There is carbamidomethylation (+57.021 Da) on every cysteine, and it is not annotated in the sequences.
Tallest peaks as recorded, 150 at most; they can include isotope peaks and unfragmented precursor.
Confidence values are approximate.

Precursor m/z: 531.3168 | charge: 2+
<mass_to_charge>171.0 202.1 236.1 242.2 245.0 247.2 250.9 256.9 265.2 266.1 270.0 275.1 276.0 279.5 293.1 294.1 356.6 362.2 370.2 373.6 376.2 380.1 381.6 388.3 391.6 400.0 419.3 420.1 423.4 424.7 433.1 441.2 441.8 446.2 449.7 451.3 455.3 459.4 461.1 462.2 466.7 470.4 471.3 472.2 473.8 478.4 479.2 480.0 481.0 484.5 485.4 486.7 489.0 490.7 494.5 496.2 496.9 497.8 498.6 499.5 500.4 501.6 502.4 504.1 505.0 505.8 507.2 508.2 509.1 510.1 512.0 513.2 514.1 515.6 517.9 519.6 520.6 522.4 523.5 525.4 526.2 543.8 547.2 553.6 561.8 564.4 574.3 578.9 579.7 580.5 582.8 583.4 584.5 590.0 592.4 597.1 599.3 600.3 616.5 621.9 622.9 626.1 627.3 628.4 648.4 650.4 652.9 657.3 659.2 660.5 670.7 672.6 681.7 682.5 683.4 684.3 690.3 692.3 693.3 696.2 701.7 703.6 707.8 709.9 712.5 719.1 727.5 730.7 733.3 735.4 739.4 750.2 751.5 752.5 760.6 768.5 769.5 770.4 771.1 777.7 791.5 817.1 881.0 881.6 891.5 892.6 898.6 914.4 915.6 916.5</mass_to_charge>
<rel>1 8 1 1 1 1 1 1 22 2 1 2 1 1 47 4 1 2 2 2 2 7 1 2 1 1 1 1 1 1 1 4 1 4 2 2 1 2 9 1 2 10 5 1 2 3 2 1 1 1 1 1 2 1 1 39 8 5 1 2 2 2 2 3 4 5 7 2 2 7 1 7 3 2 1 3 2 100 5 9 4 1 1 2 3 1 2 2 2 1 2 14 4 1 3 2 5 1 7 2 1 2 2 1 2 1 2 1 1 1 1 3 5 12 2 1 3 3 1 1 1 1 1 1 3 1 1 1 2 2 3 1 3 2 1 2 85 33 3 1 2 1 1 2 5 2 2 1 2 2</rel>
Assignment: YESVLPLIK
Conf.: 99%
Competing matches: -
Modified residues: none
Formula: C51H84N10O14
Monoisotopic mass: 1060.6168 Da
Precursor mass error: +2.1 ppm
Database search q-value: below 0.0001
Neutral mass: 1060.619 Da
Order not shown by the fragments: Y1-E2, P6-K9
Peak identities:
470.4  y4
583.4  y5 +L
682.5  y6 +V
769.5  y7 +S
293.1  b2 +YE
380.1  b3 +S
592.4  b5 +VL
751.5  y7-H2O
461.1  b4-H2O
574.3  b5-H2O
265.2  a2
522.4  prec-H2O 2+
462.2  b4-H2O isotope
584.5  y5 isotope
683.4  y6 isotope
770.4  y7 isotope

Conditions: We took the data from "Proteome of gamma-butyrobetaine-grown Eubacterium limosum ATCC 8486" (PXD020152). In terms of species, the sample is from Eubacterium limosum. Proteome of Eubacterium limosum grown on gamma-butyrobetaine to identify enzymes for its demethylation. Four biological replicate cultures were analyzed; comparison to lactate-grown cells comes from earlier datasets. Experimental condition: strain: ATCC 8486; genome: CP019962.1; material: cells; treatment: gamma-butyrobetaine as growth substrate; dose: 50 mM; medium: defined anaerobic low salt medium. Protease for the digest: trypsin. The mass spectrometer used for acquisition was Orbitrap Fusion. Fragment masses are of low resolution, good to about 0.5 m/z.